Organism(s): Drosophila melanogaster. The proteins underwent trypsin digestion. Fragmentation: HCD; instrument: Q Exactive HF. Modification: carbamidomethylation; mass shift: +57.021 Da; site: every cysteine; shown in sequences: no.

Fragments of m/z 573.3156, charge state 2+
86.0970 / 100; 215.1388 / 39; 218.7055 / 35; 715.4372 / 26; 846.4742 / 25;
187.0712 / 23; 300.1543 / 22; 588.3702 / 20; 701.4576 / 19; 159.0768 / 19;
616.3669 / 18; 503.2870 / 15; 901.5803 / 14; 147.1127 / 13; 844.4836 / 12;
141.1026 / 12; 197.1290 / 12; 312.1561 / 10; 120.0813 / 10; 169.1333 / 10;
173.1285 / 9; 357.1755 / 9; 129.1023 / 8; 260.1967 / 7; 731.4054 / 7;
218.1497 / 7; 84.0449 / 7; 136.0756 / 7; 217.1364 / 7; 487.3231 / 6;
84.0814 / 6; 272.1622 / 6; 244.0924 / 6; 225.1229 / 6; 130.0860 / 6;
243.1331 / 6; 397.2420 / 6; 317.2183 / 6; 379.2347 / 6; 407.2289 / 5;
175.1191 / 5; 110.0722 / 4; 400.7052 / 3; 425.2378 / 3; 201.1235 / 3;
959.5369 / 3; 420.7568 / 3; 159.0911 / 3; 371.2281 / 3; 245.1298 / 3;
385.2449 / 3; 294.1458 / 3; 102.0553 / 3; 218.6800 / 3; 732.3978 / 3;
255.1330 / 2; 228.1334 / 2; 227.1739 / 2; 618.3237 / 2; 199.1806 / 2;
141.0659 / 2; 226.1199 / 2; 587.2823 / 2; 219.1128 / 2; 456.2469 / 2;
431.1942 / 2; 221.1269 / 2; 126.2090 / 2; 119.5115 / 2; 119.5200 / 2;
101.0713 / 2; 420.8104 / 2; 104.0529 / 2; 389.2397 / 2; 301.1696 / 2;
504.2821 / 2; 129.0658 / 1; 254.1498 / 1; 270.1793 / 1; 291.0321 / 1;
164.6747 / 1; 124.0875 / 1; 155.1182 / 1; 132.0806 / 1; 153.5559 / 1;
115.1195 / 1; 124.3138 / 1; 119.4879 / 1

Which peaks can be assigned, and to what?
imm(E-H2O): 84.0449
imm(K-NH3): 84.0814
imm(L/I): 86.0970
imm(E): 102.0553
imm(M): 104.0529
y1-H2O: 129.1023
y1-NH3: 130.0860
y1: 147.1127
a2: 159.0768
b2: 187.0712
int(EL-CO): 215.1388
int(LM-CO): 217.1364
int(EL-H2O): 225.1229
int(LN): 228.1334
int(EL): 243.1331
int(NE): 244.0924
int(LM): 245.1298
y2: 260.1967
a3: 272.1622
b3: 300.1543
int(LNE): 357.1755
y3-H2O: 371.2281
y3: 389.2397
b4: 431.1942
int(VLNE): 456.2469
y4: 503.2870
y5: 616.3669
y6: 715.4372
y7: 846.4742

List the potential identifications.
DALMVLNELK
Probability correct: 99%
Lower-ranked matches: none in contention

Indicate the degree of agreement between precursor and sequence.
Referenced to the computed m/z of 573.3154, the error is +0.4 ppm.

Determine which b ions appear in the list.
b2, b3 and b4.

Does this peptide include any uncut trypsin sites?
Zero.